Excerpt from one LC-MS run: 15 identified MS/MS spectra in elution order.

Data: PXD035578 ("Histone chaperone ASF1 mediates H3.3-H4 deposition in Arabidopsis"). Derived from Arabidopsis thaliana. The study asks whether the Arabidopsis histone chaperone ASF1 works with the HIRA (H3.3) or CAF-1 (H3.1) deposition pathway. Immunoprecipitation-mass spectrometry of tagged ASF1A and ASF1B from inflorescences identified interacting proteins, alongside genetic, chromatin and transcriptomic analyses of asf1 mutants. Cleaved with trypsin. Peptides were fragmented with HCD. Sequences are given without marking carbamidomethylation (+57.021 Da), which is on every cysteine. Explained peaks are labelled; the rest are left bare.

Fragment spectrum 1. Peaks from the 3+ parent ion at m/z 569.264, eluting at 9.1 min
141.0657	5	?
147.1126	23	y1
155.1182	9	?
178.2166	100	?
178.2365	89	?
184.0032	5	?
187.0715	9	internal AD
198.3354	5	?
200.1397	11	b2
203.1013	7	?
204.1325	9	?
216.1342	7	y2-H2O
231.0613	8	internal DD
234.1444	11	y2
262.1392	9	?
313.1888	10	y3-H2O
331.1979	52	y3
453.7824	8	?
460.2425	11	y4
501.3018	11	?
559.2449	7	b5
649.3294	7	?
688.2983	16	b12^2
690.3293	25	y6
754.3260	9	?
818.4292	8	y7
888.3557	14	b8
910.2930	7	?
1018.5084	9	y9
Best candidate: KADDEEEAKTEEPSK
Conf.: very high
Calculated monoisotopic mass: 1704.7690 Da | Cleavages seen: 9 of 14 | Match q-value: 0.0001 | Precursor neutral mass: 1704.770 Da

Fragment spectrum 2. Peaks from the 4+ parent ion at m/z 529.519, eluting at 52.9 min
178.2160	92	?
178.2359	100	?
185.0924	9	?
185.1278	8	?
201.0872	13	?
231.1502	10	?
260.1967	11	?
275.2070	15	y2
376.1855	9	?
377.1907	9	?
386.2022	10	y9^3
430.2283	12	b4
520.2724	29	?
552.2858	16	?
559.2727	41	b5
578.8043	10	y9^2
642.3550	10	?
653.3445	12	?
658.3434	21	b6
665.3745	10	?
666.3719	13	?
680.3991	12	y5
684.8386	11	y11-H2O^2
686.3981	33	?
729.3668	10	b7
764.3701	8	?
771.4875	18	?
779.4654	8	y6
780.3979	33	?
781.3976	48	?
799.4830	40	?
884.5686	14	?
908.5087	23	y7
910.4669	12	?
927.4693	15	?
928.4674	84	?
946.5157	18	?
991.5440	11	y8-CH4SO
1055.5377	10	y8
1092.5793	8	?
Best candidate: KTEAEVAETTM(ox)EVEYLKK
Conf.: very high
Calculated monoisotopic mass: 2114.0453 Da | Cleavages seen: 10 of 17 | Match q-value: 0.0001 | Precursor neutral mass: 2114.047 Da

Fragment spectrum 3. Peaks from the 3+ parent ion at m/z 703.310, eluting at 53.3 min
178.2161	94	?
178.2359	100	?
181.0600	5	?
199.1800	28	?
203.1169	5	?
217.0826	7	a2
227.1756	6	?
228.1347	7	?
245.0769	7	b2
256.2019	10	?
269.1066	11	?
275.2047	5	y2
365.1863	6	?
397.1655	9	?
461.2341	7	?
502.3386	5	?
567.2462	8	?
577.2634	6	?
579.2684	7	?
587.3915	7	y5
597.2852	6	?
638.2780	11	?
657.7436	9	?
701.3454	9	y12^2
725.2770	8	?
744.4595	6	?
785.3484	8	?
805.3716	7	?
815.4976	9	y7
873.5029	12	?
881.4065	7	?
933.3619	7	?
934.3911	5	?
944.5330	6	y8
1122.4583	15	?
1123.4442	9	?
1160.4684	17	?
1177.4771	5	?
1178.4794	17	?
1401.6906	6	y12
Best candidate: DEDM(ox)AEPDNMEIDAQIKK
Conf.: high
Calculated monoisotopic mass: 2106.9086 Da | Cleavages seen: 6 of 17 | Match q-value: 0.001 | Precursor neutral mass: 2106.908 Da

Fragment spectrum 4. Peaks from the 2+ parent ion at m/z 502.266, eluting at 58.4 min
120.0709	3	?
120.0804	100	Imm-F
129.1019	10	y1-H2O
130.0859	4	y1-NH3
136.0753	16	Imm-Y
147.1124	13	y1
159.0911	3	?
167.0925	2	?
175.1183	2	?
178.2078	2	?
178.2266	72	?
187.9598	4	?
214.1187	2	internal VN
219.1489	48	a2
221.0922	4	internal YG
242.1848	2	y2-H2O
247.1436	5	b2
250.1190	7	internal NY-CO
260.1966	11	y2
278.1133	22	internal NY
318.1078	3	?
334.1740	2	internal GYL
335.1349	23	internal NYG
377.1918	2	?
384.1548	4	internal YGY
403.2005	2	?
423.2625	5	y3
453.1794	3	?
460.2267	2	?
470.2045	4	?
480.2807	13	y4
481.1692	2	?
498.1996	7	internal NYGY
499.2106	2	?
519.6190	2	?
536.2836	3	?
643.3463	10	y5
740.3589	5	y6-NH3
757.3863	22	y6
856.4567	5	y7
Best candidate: FVNYGYLK
Conf.: very high
Calculated monoisotopic mass: 1002.5175 Da | Cleavages seen: 7 of 7 | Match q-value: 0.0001 | Precursor neutral mass: 1002.517 Da

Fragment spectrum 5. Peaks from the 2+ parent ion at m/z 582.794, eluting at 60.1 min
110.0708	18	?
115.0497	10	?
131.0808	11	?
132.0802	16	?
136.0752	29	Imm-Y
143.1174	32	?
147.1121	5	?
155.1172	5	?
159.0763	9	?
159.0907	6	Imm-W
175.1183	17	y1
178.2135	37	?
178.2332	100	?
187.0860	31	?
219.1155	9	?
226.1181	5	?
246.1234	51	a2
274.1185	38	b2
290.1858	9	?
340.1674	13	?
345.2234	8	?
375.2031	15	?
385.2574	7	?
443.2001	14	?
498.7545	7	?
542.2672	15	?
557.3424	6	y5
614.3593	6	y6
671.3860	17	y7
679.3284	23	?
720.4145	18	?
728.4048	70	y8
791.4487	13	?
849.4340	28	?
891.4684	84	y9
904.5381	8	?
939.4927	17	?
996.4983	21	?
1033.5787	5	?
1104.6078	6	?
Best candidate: SWYGGGPTLAR
Conf.: very high
Calculated monoisotopic mass: 1163.5724 Da | Cleavages seen: 6 of 10 | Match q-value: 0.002 | Precursor neutral mass: 1163.573 Da

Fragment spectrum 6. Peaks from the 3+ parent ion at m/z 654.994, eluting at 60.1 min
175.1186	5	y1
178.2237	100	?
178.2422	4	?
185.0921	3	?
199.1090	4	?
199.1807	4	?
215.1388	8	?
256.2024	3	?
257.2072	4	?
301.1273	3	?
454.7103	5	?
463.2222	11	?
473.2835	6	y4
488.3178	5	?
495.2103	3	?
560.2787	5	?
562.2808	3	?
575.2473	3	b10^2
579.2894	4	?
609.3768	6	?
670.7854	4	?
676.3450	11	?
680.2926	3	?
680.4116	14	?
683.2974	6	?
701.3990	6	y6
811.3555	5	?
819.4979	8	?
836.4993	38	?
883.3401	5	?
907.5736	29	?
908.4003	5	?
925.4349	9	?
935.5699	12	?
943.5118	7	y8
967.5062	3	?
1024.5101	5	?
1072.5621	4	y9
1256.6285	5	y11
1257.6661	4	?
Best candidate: TAHYPHPSEEILDANIR
Conf.: high
Calculated monoisotopic mass: 1961.9595 Da | Cleavages seen: 7 of 16 | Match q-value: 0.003 | Precursor neutral mass: 1961.960 Da

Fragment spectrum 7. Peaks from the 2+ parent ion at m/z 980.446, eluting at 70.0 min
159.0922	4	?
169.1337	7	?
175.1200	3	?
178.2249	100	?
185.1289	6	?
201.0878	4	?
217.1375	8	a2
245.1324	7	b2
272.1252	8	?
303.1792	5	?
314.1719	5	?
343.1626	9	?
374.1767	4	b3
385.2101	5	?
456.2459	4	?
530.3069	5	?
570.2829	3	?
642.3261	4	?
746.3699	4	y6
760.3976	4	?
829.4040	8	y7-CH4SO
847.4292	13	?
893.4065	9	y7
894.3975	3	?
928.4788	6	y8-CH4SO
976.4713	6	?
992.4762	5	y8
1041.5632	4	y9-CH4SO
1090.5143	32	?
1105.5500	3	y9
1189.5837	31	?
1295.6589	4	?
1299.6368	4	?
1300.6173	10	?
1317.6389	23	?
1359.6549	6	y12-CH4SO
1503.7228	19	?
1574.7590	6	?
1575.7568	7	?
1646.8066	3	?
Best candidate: LMEYGNM(ox)LVM(ox)EQENVK
Conf.: high
Calculated monoisotopic mass: 1958.8788 Da | Cleavages seen: 6 of 15 | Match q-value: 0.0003 | Precursor neutral mass: 1958.877 Da

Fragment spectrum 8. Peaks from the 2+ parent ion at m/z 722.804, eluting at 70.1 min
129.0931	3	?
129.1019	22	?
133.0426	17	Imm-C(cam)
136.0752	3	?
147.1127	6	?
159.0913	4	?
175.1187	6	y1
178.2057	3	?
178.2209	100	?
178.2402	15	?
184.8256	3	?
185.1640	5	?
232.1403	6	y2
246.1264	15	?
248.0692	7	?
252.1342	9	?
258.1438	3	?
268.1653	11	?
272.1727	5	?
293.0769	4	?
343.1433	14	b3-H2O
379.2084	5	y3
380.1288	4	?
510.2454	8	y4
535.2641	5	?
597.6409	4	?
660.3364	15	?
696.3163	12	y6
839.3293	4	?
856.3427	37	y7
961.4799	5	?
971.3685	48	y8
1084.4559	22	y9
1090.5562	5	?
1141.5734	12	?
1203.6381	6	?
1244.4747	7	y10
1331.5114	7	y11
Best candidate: LSCIDCGEMFGR
Conf.: very high
Calculated monoisotopic mass: 1443.5945 Da | Cleavages seen: 10 of 11 | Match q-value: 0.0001 | Precursor neutral mass: 1443.593 Da

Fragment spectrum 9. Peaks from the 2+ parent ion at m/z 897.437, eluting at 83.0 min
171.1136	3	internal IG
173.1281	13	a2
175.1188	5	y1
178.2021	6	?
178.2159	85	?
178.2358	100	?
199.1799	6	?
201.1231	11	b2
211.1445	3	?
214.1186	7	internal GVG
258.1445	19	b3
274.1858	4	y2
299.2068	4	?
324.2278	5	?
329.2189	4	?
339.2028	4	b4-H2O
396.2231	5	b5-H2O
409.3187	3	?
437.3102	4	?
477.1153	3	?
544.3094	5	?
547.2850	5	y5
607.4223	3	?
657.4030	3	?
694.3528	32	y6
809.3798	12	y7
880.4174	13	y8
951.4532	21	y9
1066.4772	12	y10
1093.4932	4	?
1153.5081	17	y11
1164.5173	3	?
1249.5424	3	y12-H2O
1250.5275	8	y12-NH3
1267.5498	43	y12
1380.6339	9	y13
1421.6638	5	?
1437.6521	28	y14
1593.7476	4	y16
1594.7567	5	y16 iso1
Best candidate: SIGVGINSDAADFGSEVR
Conf.: very high
Calculated monoisotopic mass: 1792.8592 Da | Cleavages seen: 14 of 17 | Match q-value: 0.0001 | Precursor neutral mass: 1792.859 Da

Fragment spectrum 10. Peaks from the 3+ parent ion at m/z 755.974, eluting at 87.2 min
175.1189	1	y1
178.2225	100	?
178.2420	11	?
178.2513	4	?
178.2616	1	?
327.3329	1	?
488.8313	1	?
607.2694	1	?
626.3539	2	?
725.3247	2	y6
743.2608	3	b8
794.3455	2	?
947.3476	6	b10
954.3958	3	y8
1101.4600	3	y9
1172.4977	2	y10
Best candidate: HGSSSDGDFGFAFNDSNFSDR
Conf.: high
Calculated monoisotopic mass: 2264.8995 Da | Cleavages seen: 7 of 20 | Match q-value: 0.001 | Precursor neutral mass: 2264.900 Da

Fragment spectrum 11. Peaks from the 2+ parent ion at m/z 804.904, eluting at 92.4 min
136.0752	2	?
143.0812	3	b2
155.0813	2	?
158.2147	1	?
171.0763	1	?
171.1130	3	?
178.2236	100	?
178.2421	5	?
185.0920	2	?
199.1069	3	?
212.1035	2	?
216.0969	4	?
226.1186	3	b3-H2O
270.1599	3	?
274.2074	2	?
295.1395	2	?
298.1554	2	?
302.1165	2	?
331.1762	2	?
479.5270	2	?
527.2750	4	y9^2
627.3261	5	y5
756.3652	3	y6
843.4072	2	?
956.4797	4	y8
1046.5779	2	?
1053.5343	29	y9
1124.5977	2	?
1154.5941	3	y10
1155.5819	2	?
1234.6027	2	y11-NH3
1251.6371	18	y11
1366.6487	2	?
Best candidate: AATNPTPSIESFAFR
Conf.: very high
Calculated monoisotopic mass: 1607.7944 Da | Cleavages seen: 7 of 14 | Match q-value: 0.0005 | Precursor neutral mass: 1607.793 Da

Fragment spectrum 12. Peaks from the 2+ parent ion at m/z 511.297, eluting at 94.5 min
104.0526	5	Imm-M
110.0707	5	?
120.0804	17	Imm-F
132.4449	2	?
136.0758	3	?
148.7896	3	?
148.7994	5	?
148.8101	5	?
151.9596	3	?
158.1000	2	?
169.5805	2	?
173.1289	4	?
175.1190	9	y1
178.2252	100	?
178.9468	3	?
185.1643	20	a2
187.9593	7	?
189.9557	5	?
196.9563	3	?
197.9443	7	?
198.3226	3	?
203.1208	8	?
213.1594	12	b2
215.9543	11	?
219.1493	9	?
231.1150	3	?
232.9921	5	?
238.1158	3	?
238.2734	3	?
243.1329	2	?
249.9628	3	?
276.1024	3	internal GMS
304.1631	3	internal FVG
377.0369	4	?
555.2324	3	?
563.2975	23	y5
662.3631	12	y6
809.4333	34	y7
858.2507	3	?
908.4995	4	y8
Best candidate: LVFVGMSLR
Conf.: very high
Calculated monoisotopic mass: 1020.5790 Da | Cleavages seen: 5 of 8 | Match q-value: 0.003 | Precursor neutral mass: 1020.579 Da

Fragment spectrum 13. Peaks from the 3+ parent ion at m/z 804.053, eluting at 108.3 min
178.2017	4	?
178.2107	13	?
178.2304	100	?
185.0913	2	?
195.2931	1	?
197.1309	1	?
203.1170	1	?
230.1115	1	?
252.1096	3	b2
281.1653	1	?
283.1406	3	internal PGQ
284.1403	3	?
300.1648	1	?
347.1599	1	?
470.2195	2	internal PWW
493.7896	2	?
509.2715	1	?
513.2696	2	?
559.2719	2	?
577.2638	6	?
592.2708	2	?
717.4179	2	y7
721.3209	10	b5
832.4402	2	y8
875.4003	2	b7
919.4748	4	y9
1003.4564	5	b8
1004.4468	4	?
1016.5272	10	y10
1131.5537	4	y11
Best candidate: NHPWWPGQIYDPSDASDLALK
Conf.: high
Calculated monoisotopic mass: 2409.1390 Da | Cleavages seen: 9 of 20 | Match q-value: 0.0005 | Precursor neutral mass: 2409.137 Da

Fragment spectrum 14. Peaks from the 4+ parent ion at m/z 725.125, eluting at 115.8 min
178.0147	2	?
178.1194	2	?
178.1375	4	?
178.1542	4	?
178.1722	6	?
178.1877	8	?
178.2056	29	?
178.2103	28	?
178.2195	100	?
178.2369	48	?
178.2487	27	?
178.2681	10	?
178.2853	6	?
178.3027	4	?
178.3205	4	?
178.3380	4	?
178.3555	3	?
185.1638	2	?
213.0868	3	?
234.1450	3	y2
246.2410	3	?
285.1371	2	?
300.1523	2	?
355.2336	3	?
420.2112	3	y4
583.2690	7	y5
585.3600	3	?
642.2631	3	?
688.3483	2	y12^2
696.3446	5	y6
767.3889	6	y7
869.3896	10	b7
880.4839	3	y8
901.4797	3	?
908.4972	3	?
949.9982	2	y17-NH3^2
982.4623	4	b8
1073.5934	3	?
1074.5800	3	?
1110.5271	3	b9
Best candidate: VQFHNDQIQLLVSHETQLAIYDASK
Conf.: high
Calculated monoisotopic mass: 2896.4719 Da | Cleavages seen: 10 of 24 | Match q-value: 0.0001 | Precursor neutral mass: 2896.471 Da

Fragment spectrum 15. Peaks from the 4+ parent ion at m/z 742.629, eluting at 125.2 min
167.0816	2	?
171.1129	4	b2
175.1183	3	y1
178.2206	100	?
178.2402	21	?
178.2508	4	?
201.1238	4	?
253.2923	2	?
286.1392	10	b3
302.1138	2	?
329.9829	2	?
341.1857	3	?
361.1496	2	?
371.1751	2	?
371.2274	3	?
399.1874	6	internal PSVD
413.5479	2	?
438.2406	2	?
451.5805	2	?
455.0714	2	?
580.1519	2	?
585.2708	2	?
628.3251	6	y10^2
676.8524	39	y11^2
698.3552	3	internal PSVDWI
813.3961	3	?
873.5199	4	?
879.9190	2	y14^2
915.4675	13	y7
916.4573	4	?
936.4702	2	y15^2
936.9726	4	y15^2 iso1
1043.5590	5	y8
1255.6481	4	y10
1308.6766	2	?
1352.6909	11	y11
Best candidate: GLDIPSVDWIIQYDPPDKPTEYIHR
Conf.: high
Calculated monoisotopic mass: 2966.4814 Da | Cleavages seen: 9 of 24 | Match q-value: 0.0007 | Precursor neutral mass: 2966.487 Da